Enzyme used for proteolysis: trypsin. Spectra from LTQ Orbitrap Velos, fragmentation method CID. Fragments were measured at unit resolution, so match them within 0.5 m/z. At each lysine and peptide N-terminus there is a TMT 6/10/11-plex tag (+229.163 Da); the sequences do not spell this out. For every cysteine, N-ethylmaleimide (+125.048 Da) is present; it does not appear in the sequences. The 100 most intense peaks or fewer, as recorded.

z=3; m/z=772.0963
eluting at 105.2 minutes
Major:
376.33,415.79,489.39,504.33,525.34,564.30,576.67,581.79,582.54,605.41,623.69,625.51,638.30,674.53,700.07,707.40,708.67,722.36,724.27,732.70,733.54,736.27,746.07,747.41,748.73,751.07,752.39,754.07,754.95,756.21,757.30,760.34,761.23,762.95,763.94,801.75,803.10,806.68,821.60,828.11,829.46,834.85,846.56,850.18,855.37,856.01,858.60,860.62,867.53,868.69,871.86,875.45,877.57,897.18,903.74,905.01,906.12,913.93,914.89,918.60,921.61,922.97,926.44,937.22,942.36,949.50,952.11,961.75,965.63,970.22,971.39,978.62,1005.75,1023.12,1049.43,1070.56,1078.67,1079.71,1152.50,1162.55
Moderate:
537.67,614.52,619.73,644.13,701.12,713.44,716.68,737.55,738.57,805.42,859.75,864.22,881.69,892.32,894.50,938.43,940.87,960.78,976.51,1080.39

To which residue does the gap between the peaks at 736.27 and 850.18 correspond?
The gap comes to 113.91. The residue that fits is asparagine (N), residue mass 114.04.

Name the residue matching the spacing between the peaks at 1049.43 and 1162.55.
The observed gap, 113.12, agrees with the residue mass of leucine or isoleucine (L/I), 113.08.

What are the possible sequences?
{"IAFIFNNLSQSNMTQK": "99%"}

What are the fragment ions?
m/z 376.33: y1
m/z 504.33: y2
m/z 576.67: y8 2+
m/z 581.79: b8 2+
m/z 605.41: y3
m/z 625.51: b9 2+
m/z 732.70: b11 2+
m/z 736.27: y4
m/z 747.41: y11 2+
m/z 850.18: y5
m/z 855.37: b13 2+
m/z 877.57: y13 2+
m/z 906.12: b14 2+
m/z 937.22: y6
m/z 970.22: b15 2+
m/z 1049.43: b7
m/z 1152.50: y8
m/z 1162.55: b8

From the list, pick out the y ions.
y1, y2, y3, y4, y5, y6, y8, y11 and y13.